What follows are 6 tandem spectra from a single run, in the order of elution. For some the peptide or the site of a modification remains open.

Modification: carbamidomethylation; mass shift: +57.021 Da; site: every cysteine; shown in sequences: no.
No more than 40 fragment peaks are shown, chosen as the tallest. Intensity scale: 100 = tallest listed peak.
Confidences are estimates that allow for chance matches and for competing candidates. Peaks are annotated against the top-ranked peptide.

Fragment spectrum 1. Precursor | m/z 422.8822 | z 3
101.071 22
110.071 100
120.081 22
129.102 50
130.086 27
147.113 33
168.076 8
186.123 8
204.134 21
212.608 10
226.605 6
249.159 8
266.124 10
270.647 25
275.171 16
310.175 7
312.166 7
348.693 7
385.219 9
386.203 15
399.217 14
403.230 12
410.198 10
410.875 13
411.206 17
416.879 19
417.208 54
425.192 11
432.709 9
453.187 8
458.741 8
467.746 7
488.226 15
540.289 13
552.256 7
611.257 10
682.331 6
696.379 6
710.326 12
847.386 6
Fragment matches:
147.113	y_1
204.134	y_2
275.171	y_3
403.230	y_4
540.289	y_5
270.647	y_5 2+
696.379	y_7
348.693	y_7 2+
399.217	y_8 2+
467.746	y_9 2+
312.166	y_9 3+
432.709	b_8 2+
129.102	y_1-H2O
130.086	y_1-NH3
186.123	y_2-H2O
385.219	y_4-H2O
386.203	y_4-NH3
458.741	y_9-H2O 2+
168.076	b_2-H2O
453.187	b_4-NH3
226.605	b_4-H2O 2+
611.257	b_6-NH3
710.326	b_7-NH3
847.386	b_8-NH3
488.226	b_9-NH3 2+
552.256	b_11-NH3 2+
101.071	a_1
416.879	p-H2O 3+
417.208	p-NH3 3+
266.124	internal HQ
110.071	immonium H
120.081	immonium F
Possible identities: {"QGFHTGVHQAGK": "very high"}
Monoisotopic mass: 1265.6265 Da | Organism: Homo sapiens

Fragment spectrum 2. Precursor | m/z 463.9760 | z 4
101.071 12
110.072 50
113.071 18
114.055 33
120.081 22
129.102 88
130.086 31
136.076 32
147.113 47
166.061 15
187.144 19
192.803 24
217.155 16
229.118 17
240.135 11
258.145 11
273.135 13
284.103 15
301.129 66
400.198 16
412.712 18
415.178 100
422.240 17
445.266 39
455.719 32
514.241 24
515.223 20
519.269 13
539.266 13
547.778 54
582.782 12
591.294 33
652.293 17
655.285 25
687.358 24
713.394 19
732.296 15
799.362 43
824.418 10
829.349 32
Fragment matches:
147.113	y_1
422.240	y_3
687.358	y_5
824.418	y_6
412.712	y_6 2+
519.269	y_8 2+
547.778	y_9 2+
591.294	y_10 2+
301.129	b_2
400.198	b_3
515.223	b_4
129.102	y_1-H2O
130.086	y_1-NH3
258.145	y_2-NH3
539.266	y_9-NH3 2+
582.782	y_10-NH3 2+
655.285	b_5-NH3
273.135	a_2
101.071	immonium Q
110.072	immonium H
120.081	immonium F
136.076	immonium Y
Possible identities: {"YHVDR[Deamidated]SGNVHHQFQK": "moderate", "YHVDRSGN[Deamidated]VHHQFQK": "very low"}

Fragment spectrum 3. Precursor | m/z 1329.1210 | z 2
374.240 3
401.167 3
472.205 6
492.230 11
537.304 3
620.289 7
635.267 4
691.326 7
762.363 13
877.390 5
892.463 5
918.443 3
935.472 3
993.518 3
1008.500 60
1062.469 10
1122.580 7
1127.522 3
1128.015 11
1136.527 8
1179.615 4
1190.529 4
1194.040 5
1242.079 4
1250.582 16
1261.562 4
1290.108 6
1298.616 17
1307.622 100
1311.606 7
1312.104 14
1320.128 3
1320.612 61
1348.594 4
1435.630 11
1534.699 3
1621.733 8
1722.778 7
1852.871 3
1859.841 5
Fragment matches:
492.230	y_4
620.289	y_5
691.326	y_6
762.363	y_7
877.390	y_8
1062.469	y_10
1190.529	y_11
1261.562	y_12
1348.594	y_13
1435.630	y_14
1534.699	y_15
1621.733	y_16
1722.778	y_17
1859.841	y_18
1136.527	y_22 2+
1194.040	y_23 2+
1250.582	y_24 2+
935.472	b_8
1127.522	y_22-H2O 2+
1128.015	y_22-NH3 2+
1242.079	y_24-NH3 2+
918.443	b_8-NH3
1320.128	p-H2O 2+
1320.612	p-NH3 2+
Possible identities: {"R[Deamidated]LDQGNLHTSVSSAQGQDAAQSEEK": "high", "RLDQGN[Deamidated]LHTSVSSAQGQDAAQSEEK": "very low", "RLDQ[Deamidated]GNLHTSVSSAQGQDAAQSEEK": "very low"}
Monoisotopic mass: 2656.2325 Da | Organism: Homo sapiens

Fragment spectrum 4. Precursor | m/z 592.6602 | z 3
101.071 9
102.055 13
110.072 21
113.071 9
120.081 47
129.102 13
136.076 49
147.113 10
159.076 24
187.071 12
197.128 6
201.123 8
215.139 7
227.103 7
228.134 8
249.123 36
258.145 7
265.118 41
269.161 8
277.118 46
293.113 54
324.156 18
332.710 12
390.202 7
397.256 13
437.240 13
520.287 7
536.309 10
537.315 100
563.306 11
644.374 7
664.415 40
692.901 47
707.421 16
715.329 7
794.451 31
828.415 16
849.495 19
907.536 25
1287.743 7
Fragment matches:
147.113	y_1
397.256	y_3
664.415	y_6
332.710	y_6 2+
849.495	y_8
1287.743	y_12
644.374	y_12 2+
692.901	y_13 2+
293.113	b_2
715.329	b_6
828.415	b_7
129.102	y_1-H2O
265.118	a_2
197.128	internal VP
227.103	internal PE
324.156	internal PPE
437.240	internal PPEL
536.309	internal PPELV
101.071	immonium Q
102.055	immonium E
110.072	immonium H
136.076	immonium Y
Possible identities: {"YEVPPELVGQPAVHLK": "very high"}
Monoisotopic mass: 1774.9618 Da | Organism: Homo sapiens

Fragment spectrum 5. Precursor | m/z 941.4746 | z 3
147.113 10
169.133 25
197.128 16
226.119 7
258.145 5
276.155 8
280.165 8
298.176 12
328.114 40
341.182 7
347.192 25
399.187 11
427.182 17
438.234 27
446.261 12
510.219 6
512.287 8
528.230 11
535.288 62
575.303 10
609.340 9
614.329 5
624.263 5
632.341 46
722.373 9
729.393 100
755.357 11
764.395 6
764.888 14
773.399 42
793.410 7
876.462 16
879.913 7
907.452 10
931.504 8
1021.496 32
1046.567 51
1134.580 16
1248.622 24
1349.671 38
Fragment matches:
147.113	y_1
276.155	y_2
347.192	y_3
446.261	y_4
575.303	y_5
722.373	y_6
793.410	y_7
907.452	y_8
1021.496	y_9
1134.580	y_10
1248.622	y_11
1349.671	y_12
773.399	y_14 2+
258.145	y_2-H2O
764.395	y_14-H2O 2+
764.888	y_14-NH3 2+
879.913	y_16-NH3 2+
280.165	internal PVT-H2O
298.176	internal PVT
328.114	internal DDP
427.182	internal DDPV
Possible identities: {"IEYDKLRKDDPVTNLNNAFEVAEK selected as M+1": "moderate", "IEYDKLR[Deamidated]KDDPVTNLNNAFEVAEK": "very low"}
Organism: Homo sapiens

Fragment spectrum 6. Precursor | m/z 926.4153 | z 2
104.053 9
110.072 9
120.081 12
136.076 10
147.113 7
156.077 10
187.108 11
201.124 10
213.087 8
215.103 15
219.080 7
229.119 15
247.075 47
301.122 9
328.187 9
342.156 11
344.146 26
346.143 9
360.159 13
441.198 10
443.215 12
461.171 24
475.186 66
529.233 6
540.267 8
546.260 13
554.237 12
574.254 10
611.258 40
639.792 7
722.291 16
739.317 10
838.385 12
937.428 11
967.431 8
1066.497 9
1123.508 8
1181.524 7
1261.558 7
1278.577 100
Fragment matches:
156.077	y_1
342.156	y_2
554.237	y_4
611.258	y_5
739.317	y_6
838.385	y_7
967.431	y_8
1066.497	y_9
1181.524	y_10
1278.577	y_11
639.792	y_11 2+
247.075	b_2
360.159	b_3
475.186	b_4
574.254	b_5
722.291	y_6-NH3
1261.558	y_11-NH3
219.080	a_2
546.260	a_5
187.108	internal DV-CO
201.124	internal DI-CO
213.087	internal PD
215.103	internal DV
229.119	internal DI
328.187	internal IDV
344.146	internal DID
441.198	internal PDVE
443.215	internal DIDV
540.267	internal PDVEV
104.053	immonium M
110.072	immonium H
Possible identities: {"MDIDVPDVEVQGPDWH": "very high"}
Monoisotopic mass: 1850.8145 Da | Organism: Homo sapiens

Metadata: The sample is from Homo sapiens. Experimental condition: material: saliva; clinical group: healthy; fraction: 6. Acquired with HCD fragmentation.